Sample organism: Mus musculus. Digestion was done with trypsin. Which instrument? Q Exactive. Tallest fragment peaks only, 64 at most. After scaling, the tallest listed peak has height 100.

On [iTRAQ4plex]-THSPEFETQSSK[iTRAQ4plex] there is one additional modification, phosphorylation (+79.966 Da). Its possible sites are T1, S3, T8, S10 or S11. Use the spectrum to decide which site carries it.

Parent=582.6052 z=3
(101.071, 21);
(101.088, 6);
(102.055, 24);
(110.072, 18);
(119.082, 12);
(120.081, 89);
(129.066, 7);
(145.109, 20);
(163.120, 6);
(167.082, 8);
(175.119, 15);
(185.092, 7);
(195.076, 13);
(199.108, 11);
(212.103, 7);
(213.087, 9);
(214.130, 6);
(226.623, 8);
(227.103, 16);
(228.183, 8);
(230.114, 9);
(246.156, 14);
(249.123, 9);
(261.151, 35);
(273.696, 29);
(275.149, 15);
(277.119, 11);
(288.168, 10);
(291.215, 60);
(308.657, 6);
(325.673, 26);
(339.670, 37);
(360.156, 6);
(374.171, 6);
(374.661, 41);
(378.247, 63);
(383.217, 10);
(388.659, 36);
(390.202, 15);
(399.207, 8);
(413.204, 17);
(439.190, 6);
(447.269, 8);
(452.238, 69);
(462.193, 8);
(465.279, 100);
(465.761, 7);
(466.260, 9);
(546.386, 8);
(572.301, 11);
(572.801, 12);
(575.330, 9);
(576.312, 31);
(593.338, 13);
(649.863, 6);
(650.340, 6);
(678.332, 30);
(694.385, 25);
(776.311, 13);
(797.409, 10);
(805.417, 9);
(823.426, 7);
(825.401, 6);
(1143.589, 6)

b1 at 246.156 and b2 at 383.217 will fit S3 but will not fit T1. Judged by b5²⁺ at 388.659, y5 at 694.385 and b5 at 776.311, the fit is to S3 and not to T8. S3 fits b5²⁺ at 388.659, y3 at 465.279 and y5 at 694.385; the alternative, S10, fails to. The modification sits at S3, so the peptide is [iTRAQ4plex]-THS[Phospho]PEFETQSSK[iTRAQ4plex].

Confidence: confident, 99%
Peaks accounted for: immonium Q 101.071; immonium E 102.055; immonium H 110.072; immonium F 120.081; whole tag 145.109; PE-CO internal 199.108; TQ-H2O internal 212.103; b3-H3PO4²⁺ 226.623; PE internal 227.103; TQ internal 230.114; b1 246.156; EF-CO internal 249.123; b4-H3PO4²⁺ 275.149; EF internal 277.119; y4-H2O²⁺ 288.168; y1 291.215; b5-H3PO4²⁺ 339.670; PEF internal 374.171; y2 378.247; b2 383.217; b5²⁺ 388.659; b6-H3PO4²⁺ 413.204; y3-H2O 447.269; b3-H3PO4 452.238; b6²⁺ 462.193; y3 465.279; y4-H2O 575.330; y4-NH3 576.312; y4 593.338; b5-H3PO4 678.332; y5 694.385; b5 776.311; y6-H2O 805.417; y6 823.426; b6-H3PO4 825.401